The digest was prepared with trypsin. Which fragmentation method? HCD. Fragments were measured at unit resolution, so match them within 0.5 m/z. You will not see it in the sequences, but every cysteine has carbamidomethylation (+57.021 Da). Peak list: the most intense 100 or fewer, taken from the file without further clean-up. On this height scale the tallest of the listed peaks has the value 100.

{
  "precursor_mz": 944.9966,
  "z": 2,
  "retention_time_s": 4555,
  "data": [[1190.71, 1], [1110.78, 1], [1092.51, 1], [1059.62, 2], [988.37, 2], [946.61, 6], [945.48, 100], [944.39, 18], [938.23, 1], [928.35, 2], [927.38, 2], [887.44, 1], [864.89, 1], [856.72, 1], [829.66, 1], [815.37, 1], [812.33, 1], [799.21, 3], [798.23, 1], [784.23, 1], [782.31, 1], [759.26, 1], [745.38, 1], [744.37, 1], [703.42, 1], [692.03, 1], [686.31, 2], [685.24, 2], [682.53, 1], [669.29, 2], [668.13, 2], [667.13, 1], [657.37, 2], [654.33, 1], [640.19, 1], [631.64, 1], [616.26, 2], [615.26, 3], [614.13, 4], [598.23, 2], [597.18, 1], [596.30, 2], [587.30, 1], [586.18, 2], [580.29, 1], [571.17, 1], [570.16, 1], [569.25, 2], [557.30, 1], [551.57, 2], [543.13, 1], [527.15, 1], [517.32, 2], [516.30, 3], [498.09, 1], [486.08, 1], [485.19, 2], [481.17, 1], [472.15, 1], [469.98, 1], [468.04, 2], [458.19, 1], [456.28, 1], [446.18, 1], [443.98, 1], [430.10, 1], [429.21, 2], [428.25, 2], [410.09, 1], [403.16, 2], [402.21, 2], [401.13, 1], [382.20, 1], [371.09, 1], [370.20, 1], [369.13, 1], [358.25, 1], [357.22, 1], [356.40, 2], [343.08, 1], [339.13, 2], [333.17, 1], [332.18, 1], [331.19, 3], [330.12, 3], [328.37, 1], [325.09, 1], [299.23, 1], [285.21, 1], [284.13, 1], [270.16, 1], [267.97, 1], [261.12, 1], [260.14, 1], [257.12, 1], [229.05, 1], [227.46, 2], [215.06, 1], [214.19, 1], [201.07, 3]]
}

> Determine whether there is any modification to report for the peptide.
None to report.

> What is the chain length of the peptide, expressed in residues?
20 residues long.

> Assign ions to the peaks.
y4+ 446.18, y7+ 703.42, y9+ 887.44, y10+ 988.37, y11+ 1059.62, y12+ 1190.71, b3+ 270.16, b5+ 428.25, b6+ 485.19, b7+ 598.23, y2-H2O+ 214.19, b4-H2O+ 339.13, b7-H2O+ 580.29, b9-H2O+ 812.33

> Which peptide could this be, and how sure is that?
DGPSAGITMATALVSALTGR
Posterior probability: 99%

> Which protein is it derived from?
Lon protease 1 (lon1, P37945), residues 674 to 693.

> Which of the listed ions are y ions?
y4, y7, y9, y10, y11 and y12.